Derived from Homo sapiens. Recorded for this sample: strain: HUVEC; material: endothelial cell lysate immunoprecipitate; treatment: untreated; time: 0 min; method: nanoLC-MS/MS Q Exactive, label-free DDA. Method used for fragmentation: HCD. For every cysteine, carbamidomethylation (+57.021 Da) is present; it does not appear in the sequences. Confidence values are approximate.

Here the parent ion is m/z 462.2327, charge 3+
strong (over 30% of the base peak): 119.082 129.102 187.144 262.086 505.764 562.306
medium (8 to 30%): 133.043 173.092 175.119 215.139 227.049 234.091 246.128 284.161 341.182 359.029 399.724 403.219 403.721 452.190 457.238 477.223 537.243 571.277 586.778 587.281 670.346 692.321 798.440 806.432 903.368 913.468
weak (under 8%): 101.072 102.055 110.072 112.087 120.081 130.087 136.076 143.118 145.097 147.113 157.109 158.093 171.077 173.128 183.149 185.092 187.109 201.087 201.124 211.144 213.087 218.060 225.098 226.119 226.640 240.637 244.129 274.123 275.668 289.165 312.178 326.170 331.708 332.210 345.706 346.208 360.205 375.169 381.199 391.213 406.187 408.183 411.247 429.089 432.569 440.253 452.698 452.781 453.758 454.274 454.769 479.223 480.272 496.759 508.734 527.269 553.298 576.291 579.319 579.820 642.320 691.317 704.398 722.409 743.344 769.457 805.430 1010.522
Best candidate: TCLPDKVCVHR (high)
PTMs: only the fixed ones
Formula: C57H97N19O17S2
Theoretical neutral mass: 1383.6751 Da
Error: +0.8 ppm
Backbone bonds with an ion: 10 of 10
From protein: von Willebrand factor (VWF, P04275)
Position in protein: 2424-2434
Species: Homo sapiens
Assignments:
110.072 immonium H
112.087 immonium R-NH3
133.043 immonium C(cam)
157.109 y1-H2O
158.093 y1-NH3
175.119 y1
234.091 a2
262.086 b2
312.178 y2
326.170 internal LPD
341.182 internal PDK
375.169 b3
391.213 y6-NH3^2
399.724 y6^2
411.247 y3
440.253 internal PDKV
457.238 y7^2
496.759 y8-H2O^2
505.764 y8^2
553.298 y9-H2O^2
562.306 y9^2
571.277 y4
642.320 y10^2
670.346 y5
798.440 y6
913.468 y7
1010.522 y8